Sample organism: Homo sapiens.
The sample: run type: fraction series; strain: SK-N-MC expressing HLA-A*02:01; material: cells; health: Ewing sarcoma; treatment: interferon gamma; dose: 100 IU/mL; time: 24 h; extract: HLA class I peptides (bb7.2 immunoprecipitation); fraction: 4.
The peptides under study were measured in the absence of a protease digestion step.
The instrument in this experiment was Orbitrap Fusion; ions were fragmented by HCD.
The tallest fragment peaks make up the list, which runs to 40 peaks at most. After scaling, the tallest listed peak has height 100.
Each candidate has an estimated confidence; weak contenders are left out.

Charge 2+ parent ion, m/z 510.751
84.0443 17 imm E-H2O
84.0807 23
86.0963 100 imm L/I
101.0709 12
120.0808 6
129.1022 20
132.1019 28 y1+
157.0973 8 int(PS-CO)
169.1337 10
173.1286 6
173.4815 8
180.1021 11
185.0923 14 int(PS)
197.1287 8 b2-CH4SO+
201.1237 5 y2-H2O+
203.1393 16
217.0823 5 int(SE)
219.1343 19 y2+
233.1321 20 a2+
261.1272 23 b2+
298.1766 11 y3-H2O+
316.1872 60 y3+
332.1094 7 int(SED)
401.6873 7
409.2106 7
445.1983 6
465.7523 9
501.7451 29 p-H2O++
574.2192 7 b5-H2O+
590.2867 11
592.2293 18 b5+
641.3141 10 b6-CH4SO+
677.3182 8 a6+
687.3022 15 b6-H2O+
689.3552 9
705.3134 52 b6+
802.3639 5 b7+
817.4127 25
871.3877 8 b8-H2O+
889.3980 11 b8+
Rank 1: M(ox)LSEDLPSL, probability 99%
Calculated monoisotopic mass: 1019.4845 Da | Intensity explained: 73% | Bond coverage: 5 of 8 | Residues the ladder does not order: M1-L2, S3-D5